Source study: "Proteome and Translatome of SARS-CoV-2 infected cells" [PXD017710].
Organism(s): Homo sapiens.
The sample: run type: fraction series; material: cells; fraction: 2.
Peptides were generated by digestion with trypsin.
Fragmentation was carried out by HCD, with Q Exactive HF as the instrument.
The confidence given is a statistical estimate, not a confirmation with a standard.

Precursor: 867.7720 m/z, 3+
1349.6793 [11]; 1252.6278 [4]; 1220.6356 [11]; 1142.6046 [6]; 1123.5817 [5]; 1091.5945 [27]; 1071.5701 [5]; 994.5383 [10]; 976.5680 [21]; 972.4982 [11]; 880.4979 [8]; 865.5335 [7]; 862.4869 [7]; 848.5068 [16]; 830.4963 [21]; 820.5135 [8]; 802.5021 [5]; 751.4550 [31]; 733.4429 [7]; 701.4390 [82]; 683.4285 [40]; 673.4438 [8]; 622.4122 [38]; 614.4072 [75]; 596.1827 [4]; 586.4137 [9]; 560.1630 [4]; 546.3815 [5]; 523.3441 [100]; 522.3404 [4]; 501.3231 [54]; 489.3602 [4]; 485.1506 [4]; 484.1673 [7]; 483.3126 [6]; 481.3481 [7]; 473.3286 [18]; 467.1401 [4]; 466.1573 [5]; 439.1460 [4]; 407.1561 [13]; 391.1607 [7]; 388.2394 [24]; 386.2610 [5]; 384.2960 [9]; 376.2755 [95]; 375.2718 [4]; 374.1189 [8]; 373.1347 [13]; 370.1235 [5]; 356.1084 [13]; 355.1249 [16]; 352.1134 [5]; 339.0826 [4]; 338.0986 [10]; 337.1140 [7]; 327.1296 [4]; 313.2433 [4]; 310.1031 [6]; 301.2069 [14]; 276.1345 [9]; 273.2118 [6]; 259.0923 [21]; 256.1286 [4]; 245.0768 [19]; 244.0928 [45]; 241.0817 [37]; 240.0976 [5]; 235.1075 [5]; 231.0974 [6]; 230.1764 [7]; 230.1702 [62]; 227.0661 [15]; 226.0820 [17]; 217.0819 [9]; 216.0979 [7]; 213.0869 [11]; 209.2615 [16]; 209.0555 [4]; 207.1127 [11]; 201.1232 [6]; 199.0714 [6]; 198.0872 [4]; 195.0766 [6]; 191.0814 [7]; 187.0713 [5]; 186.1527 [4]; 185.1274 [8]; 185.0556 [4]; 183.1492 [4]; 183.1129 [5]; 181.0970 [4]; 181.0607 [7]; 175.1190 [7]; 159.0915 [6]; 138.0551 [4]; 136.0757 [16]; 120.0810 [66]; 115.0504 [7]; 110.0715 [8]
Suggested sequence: [TMT6plex]-ASLLSFQDEEEENEEVFK[TMT6plex] [high, 99%]
Mods: a TMT 6/10/11-plex tag on the N-terminus and a TMT 6/10/11-plex tag on K18; Molecular formula: C109[13C]8H179N23[15N]2O41; Theoretical neutral mass: 2600.2899 Da; Precursor error: +1.6 ppm; Cleavages seen: 17 of 17; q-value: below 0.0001; Residues whose order the peaks leave open: none
What each peak is: 523.34 y2+, 376.28 y1+, 701.44 b5+, 614.41 b4+, 120.08 Imm-F, 230.17 cleaved tag, 501.32 b3+, 244.09 internal QD, 683.43 b5-H2O+, 622.41 y3+, 241.08 internal EE-H2O, 751.46 y4+, 1091.59 b8+, 388.24 b2+, 830.50 b6-H2O+, 976.57 b7+, 259.09 internal EE, 245.08 internal DE, 473.33 a3+, 848.51 b6+, 355.12 internal QDE-H2O, 227.07 internal DE-H2O, 301.21 b1+, 373.13 internal QDE, 356.11 internal DEE-H2O, 1220.64 b9+, 207.11 internal SF-CO, 1349.68 b10+, 994.54 y6+, 276.13 internal FQ, 217.08 internal DE-CO, 586.41 a4+, 374.12 internal DEE, 673.44 a5+, 880.50 y5+, 820.51 a6+, 391.16 internal FQD, 862.49 y5-H2O+, 216.10 internal QD-CO, 733.44 y4-H2O+, 273.21 a1+, 231.10 internal EE-CO, 483.31 b3-H2O+, 201.12 internal SL, 235.11 internal SF, 1123.58 y7+, 183.11 internal SL-H2O, 1252.63 y8+